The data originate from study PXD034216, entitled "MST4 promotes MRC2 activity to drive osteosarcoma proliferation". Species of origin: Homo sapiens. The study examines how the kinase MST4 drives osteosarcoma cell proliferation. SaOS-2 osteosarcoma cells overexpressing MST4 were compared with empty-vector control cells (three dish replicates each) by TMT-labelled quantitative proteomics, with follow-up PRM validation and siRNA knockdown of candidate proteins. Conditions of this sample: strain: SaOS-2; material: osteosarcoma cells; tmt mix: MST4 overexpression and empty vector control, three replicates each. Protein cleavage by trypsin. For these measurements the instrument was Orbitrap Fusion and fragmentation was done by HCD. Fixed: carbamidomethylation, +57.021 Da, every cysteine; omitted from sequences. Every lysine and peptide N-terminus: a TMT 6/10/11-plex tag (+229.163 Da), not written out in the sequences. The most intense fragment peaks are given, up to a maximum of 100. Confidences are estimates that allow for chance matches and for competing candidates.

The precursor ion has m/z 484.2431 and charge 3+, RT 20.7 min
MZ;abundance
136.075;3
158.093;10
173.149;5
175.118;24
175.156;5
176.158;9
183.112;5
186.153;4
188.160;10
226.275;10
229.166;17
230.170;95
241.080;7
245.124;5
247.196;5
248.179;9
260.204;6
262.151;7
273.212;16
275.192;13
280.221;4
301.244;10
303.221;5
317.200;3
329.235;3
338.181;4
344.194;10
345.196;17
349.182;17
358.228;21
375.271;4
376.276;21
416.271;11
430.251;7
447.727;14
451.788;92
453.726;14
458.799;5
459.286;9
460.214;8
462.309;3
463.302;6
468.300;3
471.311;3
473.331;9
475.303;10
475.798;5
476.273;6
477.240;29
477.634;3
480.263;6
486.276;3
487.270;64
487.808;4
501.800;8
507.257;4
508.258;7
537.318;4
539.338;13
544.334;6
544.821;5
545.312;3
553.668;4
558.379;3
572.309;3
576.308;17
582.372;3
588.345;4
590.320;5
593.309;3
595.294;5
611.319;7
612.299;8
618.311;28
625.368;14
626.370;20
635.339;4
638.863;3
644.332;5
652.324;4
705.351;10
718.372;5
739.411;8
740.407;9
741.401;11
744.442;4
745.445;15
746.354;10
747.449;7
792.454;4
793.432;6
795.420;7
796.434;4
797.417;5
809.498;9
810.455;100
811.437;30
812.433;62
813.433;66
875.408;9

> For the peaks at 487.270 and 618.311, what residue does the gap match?
Subtraction gives 131.041, which matches the residue mass of methionine (M) (131.040).

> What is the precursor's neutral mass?
1449.707 Da = 3 × (m/z − 1.00728).

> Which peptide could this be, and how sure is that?
1. QEMQEVQSSR, very strong

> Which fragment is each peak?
{"y1": 175.118, "y2": 262.151, "y3": 349.182, "y4": 477.240, "y5": 576.308, "y6": 705.351, "b1": 358.228, "b2": 487.270, "b3": 618.311, "b5": 875.408, "y1-NH3": 158.093, "y2-NH3": 245.124, "y4-NH3": 460.214, "a3": 590.320, "whole tag": 230.170}

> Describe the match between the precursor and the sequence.
The computed m/z is 484.2434; the error is therefore -0.7 ppm.

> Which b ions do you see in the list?
b1, b2, b3 and b5.